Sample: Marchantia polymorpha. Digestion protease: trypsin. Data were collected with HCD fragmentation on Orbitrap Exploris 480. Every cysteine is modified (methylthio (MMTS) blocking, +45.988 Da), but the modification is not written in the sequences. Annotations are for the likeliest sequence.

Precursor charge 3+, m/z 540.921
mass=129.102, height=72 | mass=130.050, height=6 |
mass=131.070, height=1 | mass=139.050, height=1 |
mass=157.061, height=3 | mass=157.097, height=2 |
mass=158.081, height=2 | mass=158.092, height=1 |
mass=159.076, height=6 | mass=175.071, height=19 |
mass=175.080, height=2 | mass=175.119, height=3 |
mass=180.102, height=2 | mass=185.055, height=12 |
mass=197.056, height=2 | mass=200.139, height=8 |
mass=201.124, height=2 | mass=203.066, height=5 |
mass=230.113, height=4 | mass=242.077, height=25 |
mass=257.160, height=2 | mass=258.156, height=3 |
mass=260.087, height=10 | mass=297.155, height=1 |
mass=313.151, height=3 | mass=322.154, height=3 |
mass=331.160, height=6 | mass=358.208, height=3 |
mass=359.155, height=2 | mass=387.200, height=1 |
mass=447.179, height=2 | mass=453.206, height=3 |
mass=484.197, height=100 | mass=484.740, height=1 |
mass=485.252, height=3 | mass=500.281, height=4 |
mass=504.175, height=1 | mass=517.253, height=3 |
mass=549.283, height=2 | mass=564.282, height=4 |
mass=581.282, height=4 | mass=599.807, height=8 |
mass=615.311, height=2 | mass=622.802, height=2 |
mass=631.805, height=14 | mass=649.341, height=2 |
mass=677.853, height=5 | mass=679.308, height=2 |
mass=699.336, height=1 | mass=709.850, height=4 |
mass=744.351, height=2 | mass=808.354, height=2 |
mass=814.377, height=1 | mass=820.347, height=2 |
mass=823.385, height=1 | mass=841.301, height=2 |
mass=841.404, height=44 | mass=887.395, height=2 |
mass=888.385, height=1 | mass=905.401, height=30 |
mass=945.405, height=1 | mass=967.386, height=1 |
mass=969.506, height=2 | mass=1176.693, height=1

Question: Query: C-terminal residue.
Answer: That is arginine (R).

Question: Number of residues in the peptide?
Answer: Its length is 15 residues.

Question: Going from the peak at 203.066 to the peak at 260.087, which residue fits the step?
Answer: The residue matching the gap of 57.021 is glycine (G), residue mass 57.021.

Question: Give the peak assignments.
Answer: {"y1": 175.119, "y2": 322.154, "y4": 564.282, "y5": 679.308, "y6": 808.354, "y7": 905.401, "y7²⁺": 453.206, "y8²⁺": 517.253, "y10²⁺": 581.282, "y11²⁺": 631.805, "y13²⁺": 709.850, "b2": 203.066, "b3": 260.087, "b4": 359.155, "y1-NH3": 158.092, "y2-CH4SO": 258.156, "y3-CH4SO": 387.200, "y4-CH4SO": 500.281, "y5-CH4SO": 615.311, "y6-CH4SO": 744.351, "y7-CH4SO": 841.404, "y7-H2O": 887.395, "y8-CH4SO²⁺": 485.252, "y10-CH4SO²⁺": 549.283, "y11-CH4SO²⁺": 599.807, "y11-H2O²⁺": 622.802, "y13-CH4SO²⁺": 677.853, "b2-H2O": 185.055, "b3-H2O": 242.077, "b8-NH3": 699.336, "a2": 175.071, "a4": 331.160, "int TGA": 230.113, "int GAK": 257.160, "int TGAK": 358.208}

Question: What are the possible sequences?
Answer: DSGVTGAKPEDLEM[Oxidation]R 0.99

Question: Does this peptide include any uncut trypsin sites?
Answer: Zero.

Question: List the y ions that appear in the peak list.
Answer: y1, y2, y4, y5, y6, y7, y8, y10, y11 and y13.

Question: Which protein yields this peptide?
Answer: Midasin (Mp_1g16360, A0AAF6AQT0), residues 4963 to 4977; it is shared, with other genes numbering 1.